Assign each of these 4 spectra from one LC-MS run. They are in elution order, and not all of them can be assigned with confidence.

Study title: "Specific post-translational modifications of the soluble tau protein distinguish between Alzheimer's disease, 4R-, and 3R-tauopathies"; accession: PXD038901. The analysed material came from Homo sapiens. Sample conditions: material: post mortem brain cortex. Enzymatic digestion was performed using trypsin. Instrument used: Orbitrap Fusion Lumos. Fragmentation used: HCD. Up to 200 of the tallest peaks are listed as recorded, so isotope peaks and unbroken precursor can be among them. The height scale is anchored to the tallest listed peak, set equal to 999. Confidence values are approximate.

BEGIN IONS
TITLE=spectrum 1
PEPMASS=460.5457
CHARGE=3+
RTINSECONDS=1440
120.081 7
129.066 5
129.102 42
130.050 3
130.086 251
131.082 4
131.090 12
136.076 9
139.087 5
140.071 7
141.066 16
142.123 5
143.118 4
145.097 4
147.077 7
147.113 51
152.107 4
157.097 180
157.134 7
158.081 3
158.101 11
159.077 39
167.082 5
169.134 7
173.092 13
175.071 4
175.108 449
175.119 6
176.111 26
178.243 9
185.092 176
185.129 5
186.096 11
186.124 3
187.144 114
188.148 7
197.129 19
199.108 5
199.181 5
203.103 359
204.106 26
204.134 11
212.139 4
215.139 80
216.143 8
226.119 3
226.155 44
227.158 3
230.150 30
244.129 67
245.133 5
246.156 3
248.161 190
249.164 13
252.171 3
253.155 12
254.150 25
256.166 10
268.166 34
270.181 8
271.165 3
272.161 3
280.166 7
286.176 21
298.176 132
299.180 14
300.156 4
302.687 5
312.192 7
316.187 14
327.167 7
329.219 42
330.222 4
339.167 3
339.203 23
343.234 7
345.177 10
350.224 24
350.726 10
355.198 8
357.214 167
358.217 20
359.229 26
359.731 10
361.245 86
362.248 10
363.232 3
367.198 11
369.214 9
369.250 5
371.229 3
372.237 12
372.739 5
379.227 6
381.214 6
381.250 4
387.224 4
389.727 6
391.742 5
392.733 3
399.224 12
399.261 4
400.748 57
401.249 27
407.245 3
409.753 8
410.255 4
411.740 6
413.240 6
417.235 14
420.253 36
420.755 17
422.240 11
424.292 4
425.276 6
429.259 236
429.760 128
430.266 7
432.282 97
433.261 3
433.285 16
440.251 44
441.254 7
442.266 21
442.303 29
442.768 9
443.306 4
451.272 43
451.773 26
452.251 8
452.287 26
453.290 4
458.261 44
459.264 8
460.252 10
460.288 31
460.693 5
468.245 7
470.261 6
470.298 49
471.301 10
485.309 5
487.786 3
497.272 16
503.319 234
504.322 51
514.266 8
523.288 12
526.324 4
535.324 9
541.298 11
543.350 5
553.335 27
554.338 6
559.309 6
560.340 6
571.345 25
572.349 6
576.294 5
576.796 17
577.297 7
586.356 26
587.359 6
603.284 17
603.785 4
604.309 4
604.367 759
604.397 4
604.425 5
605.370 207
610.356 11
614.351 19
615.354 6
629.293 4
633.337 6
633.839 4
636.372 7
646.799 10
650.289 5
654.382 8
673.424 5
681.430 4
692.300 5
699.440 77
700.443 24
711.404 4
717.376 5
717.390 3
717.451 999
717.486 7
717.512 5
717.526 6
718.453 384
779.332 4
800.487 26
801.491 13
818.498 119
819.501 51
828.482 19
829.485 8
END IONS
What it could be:
#1 SSFRGDTN[Deamidated]FYGK (prob. 40%)
Assigned peaks: y1 +K at 147.113, y2 +G at 204.134, y3 +Y at 367.198, y4 +F at 514.266, y5 +N[Deamidated] at 629.293, y10++ at 603.284, y11++ +S at 646.799, b2 +SS at 175.071, b6 at 650.289, y1-H2O at 129.102, y1-NH3 at 130.086, y2-H2O at 186.124, a2 at 147.077, Imm-F at 120.081, Imm-Y at 136.076, y1-NH3 M+1 at 131.090, y10++ M+1 at 603.785

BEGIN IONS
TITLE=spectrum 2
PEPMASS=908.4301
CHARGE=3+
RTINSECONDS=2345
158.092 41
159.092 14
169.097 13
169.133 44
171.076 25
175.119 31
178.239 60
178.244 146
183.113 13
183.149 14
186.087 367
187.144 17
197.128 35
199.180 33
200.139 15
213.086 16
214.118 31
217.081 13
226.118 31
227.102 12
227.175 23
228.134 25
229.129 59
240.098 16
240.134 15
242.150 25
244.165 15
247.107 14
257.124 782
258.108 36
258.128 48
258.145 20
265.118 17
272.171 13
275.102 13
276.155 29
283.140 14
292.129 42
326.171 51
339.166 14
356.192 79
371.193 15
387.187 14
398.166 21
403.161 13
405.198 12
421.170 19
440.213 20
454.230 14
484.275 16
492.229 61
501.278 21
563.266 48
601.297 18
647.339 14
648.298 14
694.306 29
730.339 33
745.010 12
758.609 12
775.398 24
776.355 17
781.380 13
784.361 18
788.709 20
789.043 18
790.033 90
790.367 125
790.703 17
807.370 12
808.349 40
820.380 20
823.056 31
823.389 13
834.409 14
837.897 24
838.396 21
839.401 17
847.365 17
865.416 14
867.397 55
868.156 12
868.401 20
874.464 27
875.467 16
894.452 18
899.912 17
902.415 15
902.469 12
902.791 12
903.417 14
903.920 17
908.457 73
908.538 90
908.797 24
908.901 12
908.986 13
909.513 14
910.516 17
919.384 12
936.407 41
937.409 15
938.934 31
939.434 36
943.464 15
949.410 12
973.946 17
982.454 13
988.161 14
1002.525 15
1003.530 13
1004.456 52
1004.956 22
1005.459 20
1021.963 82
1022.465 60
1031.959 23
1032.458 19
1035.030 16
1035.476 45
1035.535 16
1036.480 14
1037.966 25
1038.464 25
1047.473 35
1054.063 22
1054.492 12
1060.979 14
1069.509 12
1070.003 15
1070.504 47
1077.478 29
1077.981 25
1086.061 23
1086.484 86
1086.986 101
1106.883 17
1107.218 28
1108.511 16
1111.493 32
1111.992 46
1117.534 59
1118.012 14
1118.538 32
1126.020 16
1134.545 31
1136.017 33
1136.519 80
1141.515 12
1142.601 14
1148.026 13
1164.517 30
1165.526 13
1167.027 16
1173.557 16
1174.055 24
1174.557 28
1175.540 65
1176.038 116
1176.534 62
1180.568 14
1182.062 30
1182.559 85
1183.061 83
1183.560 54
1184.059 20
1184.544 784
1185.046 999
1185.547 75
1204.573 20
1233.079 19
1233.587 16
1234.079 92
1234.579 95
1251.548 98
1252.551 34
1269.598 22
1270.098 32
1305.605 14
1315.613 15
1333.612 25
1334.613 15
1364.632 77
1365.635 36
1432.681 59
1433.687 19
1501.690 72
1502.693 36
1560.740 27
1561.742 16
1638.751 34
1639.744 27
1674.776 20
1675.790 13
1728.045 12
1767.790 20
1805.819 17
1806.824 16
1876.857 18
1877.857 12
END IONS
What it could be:
#1 [Carbamyl]-AAAVPVEFQEHHLSEVQNMASEEK (prob. 85%)
Modifications: carbamylation on the N-terminus | Elemental formula: C116H179N33O41S | Share of listed intensity explained: 62% | From protein: Isocitrate dehydrogenase [NAD] subunit beta, mitochondrial (IDH3B, O43837)
Assigned peaks: y2 +EK at 276.155, y3 +E at 405.198, y4 +S at 492.229, y5 +A at 563.266, y6 +M at 694.306, y7 +N at 808.349, y8 +Q at 936.407, y9 +V at 1035.476, y10 +E at 1164.517, y11 +S at 1251.548, y12 +L at 1364.632, y13 +H at 1501.690, y14 +H at 1638.751, y15 +E at 1767.790, y17++ +FQ at 1021.963, y18++ +E at 1086.484, y19++ +V at 1136.017, y20++ +P at 1184.544, y21++ +V at 1234.079, y21+++ at 823.056, y22++ +A at 1269.598, b2 +[Carbamyl]-AA at 186.087, b3 +A at 257.124, b4 +V at 356.192, y2-H2O at 258.145, y3-H2O at 387.187, y8-NH3 at 919.384, y18-H2O++ at 1077.478, y20-H2O++ at 1175.540, y20-NH3++ at 1176.038, b11-H2O at 1204.573, a2 at 158.092, a3 at 229.129, prec-H2O+++ at 902.415, int(VP-CO) at 169.133, int(VP) at 197.128, int(VQ-CO) at 200.139, int(SE) at 217.081, int(VQ) at 228.134, int(QE-H2O) at 240.098, int(AAV) at 242.150, int(QE) at 258.108, int(PVE) at 326.171, int(PVEFQ) at 601.297, int(PVEFQE) at 730.339, b3 M+1 at 258.128, y21+++ M+1 at 823.389, y8 M+1 at 937.409, y17++ M+1 at 1022.465, y9 M+1 at 1036.480, y18-H2O++ M+1 at 1077.981, y18++ M+1 at 1086.986, y19++ M+1 at 1136.519, y10 M+1 at 1165.526, y20-NH3++ M+1 at 1176.534, y20++ M+1 at 1185.046, y20++ M+2 at 1185.547, y21++ M+1 at 1234.579, y11 M+1 at 1252.551, y22++ M+1 at 1270.098, y12 M+1 at 1365.635, y13 M+1 at 1502.693, y14 M+1 at 1639.744

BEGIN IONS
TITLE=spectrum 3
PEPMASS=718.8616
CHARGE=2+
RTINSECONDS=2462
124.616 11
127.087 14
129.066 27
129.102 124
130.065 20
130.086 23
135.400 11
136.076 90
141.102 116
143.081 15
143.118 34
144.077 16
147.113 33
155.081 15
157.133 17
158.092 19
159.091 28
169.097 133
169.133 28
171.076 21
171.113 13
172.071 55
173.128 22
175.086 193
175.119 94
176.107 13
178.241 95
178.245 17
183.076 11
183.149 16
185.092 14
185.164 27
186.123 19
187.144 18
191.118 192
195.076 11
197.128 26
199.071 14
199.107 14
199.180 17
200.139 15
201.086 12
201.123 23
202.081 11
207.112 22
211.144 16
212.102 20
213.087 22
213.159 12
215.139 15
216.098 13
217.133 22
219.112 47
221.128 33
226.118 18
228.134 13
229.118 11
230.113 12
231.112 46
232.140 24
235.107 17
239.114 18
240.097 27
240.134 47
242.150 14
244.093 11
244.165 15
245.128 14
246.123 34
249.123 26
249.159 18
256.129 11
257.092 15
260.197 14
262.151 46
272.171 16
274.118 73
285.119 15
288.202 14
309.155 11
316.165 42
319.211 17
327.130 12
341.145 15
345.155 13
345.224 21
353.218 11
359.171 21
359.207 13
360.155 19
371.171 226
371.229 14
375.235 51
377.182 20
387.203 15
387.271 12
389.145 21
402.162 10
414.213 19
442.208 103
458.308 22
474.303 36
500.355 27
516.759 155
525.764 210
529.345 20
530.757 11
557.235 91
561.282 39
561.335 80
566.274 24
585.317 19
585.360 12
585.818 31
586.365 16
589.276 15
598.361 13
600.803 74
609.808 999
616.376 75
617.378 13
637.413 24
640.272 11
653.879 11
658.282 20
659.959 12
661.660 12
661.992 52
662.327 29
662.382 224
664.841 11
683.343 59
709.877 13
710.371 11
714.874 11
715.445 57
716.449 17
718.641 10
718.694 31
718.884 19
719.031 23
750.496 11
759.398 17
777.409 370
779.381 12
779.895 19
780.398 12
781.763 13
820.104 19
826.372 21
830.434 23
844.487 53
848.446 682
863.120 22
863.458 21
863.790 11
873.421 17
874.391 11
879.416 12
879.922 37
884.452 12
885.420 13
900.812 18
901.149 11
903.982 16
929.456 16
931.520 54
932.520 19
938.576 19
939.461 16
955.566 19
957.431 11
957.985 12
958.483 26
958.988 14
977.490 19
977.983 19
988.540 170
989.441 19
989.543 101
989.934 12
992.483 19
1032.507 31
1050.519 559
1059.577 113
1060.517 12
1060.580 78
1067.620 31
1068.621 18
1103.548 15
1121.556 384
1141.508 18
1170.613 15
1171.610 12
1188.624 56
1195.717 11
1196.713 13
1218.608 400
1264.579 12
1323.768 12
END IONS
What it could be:
#1 AFPAW[Oxidation]ADTSVLSR (prob. 90%)
Modifications: oxidation on W5 | Elemental formula: C65H97N17O20 | Share of listed intensity explained: 61% | From protein: Methylmalonate-semialdehyde/malonate-semialdehyde dehydrogenase [acylating], mitochondrial (ALDH6A1, Q02252)
Assigned peaks: y1 +R at 175.119, y2 +S at 262.151, y3 +L at 375.235, y4 +V at 474.303, y5 +S at 561.335, y6 +T at 662.382, y7 +D at 777.409, y8 +A at 848.446, y9 +W[Oxidation] at 1050.519, y9++ at 525.764, y10 +A at 1121.556, y10++ at 561.282, y11 +P at 1218.608, y11++ at 609.808, y12++ +F at 683.343, b2 +AF at 219.112, b3 +P at 316.165, b4 +A at 387.203, b5 +W[Oxidation] at 589.276, y1-NH3 at 158.092, y7-H2O at 759.398, y8-H2O at 830.434, y9-H2O at 1032.507, y9-H2O++ at 516.759, y10-H2O at 1103.548, y11-H2O++ at 600.803, a2 at 191.118, a4 at 359.207, int(PA-CO) at 141.102, int(PA) at 169.097, int(LS-CO) at 173.128, int(VL-CO) at 185.164, int(LS) at 201.123, int(VL) at 213.159, int(FP-CO) at 217.133, int(FP) at 245.128, int(AW[Oxidation]-CO) at 246.123, int(AW[Oxidation]) at 274.118, int(AW[Oxidation]A) at 345.155, int(PAW[Oxidation]) at 371.171, int(W[Oxidation]AD) at 389.145, int(PAW[Oxidation]A) at 442.208, int(PAW[Oxidation]AD) at 557.235, int(PAW[Oxidation]ADT) at 658.282, Imm-W at 159.091

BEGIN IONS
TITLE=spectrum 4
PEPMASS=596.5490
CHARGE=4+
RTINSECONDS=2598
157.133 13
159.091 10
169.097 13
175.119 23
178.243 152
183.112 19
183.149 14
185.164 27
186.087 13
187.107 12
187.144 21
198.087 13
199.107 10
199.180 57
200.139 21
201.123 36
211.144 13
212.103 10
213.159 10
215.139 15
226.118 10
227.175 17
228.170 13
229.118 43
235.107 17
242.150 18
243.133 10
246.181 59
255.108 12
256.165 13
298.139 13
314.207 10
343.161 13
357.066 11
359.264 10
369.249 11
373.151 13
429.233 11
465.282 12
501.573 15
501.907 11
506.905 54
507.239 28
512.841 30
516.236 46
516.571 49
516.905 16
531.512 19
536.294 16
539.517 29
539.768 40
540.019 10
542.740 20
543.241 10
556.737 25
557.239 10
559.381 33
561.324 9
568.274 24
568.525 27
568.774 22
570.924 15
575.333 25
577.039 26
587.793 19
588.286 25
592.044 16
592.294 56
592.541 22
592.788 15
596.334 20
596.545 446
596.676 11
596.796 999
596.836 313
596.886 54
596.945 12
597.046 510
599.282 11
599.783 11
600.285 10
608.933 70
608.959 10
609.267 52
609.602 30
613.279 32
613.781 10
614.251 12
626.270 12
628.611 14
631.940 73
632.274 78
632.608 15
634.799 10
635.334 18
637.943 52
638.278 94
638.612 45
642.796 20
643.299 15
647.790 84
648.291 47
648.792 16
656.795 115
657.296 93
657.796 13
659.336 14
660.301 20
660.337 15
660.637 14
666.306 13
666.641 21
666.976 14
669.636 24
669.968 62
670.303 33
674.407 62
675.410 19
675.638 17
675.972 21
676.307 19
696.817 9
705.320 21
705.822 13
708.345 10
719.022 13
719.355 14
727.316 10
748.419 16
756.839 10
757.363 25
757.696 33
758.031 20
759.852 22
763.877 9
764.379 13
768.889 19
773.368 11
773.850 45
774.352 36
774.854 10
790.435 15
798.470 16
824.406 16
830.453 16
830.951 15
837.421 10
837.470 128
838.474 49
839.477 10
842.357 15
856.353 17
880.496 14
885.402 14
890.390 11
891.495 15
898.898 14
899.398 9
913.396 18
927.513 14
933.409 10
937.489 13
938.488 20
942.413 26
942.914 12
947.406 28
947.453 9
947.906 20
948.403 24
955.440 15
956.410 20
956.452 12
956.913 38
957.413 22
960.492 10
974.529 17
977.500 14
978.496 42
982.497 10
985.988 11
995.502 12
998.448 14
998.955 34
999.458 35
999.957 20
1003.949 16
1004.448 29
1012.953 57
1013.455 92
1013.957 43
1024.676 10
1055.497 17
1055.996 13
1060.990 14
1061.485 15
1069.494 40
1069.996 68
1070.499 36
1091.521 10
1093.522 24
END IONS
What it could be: no reliable match